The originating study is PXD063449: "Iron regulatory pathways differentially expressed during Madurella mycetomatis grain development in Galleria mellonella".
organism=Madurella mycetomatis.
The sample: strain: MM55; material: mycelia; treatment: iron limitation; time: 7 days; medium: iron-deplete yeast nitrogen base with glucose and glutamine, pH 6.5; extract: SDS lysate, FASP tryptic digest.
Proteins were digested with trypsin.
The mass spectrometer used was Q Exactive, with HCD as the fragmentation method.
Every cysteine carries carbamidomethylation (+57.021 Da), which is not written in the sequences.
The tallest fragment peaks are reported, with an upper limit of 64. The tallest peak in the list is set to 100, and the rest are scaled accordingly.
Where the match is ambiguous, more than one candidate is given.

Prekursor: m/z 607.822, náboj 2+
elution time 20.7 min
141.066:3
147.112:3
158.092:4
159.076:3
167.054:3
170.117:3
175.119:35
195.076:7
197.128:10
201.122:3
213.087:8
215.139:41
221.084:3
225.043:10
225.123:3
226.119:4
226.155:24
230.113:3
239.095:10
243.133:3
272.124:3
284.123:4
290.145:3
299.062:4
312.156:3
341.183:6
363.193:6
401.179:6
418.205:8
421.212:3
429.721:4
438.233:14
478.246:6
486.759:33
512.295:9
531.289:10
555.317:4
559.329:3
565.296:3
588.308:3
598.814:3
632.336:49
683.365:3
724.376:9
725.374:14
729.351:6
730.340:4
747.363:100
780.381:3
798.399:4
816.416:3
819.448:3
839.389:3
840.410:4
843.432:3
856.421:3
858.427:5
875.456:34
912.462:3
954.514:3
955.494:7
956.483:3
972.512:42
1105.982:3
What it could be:
1) ELPKDTIQDR - firm
Calculated mass: 1213.6303 Da
Bond coverage: 8 of 9
Protein: Clustered mitochondria protein homolog (CLU1, A0A175VY37)
Species: Madurella mycetomatis
Precursor neutral mass: 1213.629 Da
Stretches of unproven order: E1-L2
Peak assignments: 158.092: y1-NH3; 175.119: y1; 215.139: a2; 225.123: b2-H2O; 226.155: int(PK); 243.133: b2; 290.145: y2; 341.183: int(PKD); 401.179: y3-NH3; 418.205: y3; 429.721: y7-NH3^2; 438.233: y7^2; 478.246: y8-NH3^2; 486.759: y8^2; 531.289: y4; 555.317: int(PKDTI); 565.296: b5-H2O; 598.814: precursor-H2O^2; 632.336: y5; 729.351: y6-H2O; 730.340: y6-NH3; 747.363: y6; 858.427: y7-NH3; 875.456: y7; 955.494: y8-NH3; 972.512: y8